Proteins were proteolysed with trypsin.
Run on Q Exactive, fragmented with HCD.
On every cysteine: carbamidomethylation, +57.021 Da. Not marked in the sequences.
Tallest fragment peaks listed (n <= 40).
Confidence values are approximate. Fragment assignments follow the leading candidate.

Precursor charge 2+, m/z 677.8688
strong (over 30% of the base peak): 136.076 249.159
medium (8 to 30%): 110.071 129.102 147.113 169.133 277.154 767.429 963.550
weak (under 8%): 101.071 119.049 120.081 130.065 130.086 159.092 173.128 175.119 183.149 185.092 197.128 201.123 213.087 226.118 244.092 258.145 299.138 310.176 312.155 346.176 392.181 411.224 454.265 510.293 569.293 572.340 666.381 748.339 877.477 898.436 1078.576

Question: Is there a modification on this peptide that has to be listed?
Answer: No, none to report.

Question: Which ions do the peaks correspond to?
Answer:
m/z 147.113: y1 +K
m/z 310.176: y2 +Y
m/z 411.224: y3 +T
m/z 510.293: y4 +V
m/z 666.381: y6 +GV
m/z 767.429: y7 +T
m/z 963.550: y9 +PV
m/z 1078.576: y10 +D
m/z 277.154: b2 +YI
m/z 392.181: b3 +D
m/z 129.102: y1-H2O
m/z 130.086: y1-NH3
m/z 249.159: a2
m/z 169.133: PV-CO internal
m/z 173.128: VT-CO internal
m/z 185.092: DP-CO internal
m/z 197.128: PV internal
m/z 201.123: VT internal
m/z 213.087: DP internal
m/z 258.145: VTG internal
m/z 312.155: DPV internal
m/z 454.265: PVTGV internal
m/z 136.076: imm Y

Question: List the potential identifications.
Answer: YIDPVTGVVTYK
Confidence in the match: confident, 99%

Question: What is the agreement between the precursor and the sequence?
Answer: Using the theoretical m/z of 677.8663, one obtains an error of +3.7 ppm.